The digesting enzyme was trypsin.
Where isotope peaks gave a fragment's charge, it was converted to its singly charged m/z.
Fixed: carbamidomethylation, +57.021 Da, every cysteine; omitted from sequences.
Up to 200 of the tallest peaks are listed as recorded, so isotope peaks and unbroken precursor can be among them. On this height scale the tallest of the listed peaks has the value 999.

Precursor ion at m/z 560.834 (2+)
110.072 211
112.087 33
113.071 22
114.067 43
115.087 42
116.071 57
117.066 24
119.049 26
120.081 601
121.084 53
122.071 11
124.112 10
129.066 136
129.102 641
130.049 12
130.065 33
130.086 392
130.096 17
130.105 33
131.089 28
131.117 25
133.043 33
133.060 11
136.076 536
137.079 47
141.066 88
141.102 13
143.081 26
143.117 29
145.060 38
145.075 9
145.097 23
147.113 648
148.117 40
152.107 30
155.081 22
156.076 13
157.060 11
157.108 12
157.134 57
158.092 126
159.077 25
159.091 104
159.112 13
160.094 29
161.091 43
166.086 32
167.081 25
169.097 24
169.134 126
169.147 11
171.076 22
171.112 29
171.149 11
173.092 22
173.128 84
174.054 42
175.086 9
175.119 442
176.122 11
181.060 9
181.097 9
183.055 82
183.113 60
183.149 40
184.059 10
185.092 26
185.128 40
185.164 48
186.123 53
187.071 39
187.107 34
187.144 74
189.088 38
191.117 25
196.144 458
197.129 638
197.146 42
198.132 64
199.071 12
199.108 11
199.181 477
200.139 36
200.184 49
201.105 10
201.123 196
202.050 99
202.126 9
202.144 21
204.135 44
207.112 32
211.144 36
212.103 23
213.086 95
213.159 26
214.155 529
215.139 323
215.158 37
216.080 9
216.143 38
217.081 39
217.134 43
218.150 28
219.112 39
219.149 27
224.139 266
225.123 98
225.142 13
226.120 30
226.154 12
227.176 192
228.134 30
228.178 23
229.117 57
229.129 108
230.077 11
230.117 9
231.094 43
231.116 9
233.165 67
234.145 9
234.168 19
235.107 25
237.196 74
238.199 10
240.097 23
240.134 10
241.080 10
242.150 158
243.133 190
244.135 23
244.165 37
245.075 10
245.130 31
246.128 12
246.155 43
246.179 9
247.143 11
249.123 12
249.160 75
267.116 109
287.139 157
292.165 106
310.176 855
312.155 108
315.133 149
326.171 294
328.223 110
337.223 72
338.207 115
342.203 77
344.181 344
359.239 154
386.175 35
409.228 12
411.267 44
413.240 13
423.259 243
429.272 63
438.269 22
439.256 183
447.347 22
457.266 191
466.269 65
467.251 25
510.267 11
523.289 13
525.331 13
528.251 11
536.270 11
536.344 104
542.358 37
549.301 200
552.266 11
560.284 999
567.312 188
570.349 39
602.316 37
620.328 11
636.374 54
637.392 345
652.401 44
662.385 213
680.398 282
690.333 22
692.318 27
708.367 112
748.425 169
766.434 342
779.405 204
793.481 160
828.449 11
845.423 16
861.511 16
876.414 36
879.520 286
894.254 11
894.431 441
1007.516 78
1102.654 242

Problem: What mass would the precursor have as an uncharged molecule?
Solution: 1119.653 Da, i.e. (m/z − 1.00728) × 2.

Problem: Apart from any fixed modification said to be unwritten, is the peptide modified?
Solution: No reportable modification.

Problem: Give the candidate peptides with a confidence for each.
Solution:
- QLLETLIYK (high, 99%)

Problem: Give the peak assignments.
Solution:
* 129.10 = y1-H2O
* 130.09 = y1-NH3
* 131.09 = y1-NH3 iso1
* 136.08 = Y immonium
* 137.08 = Y immonium iso1
* 147.11 = y1
* 148.12 = y1 iso1
* 214.16 = a2
* 215.16 = a2 iso1
* 224.14 = b2-H2O
* 225.12 = b2-NH3
* 225.14 = b2-H2O iso1
* 242.15 = b2
* 292.17 = y2-H2O
* 310.18 = y2
* 326.17 = int LET-H2O
* 328.22 = int TLI
* 337.22 = b3-H2O
* 338.21 = b3-NH3
* 344.18 = int LET
* 423.26 = y3
* 457.27 = int LLET
* 466.27 = b4-H2O
* 467.25 = b4-NH3
* 536.34 = y4
* 567.31 = b5-H2O
* 637.39 = y5
* 680.40 = b6-H2O
* 748.43 = y6-H2O
* 766.43 = y6
* 793.48 = b7-H2O
* 861.51 = y7-H2O
* 879.52 = y7

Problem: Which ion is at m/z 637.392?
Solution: Peak m/z 637.392 -> y5: the last 5 residues (TLIYK), charge 1+.

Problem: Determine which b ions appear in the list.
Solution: b2.

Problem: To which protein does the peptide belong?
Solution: Fanconi anemia group D2 protein (LOC118262539, A0A9R0CUR9, Spodoptera frugiperda), residues 1262 to 1270; number of other genes with the same peptide: 2.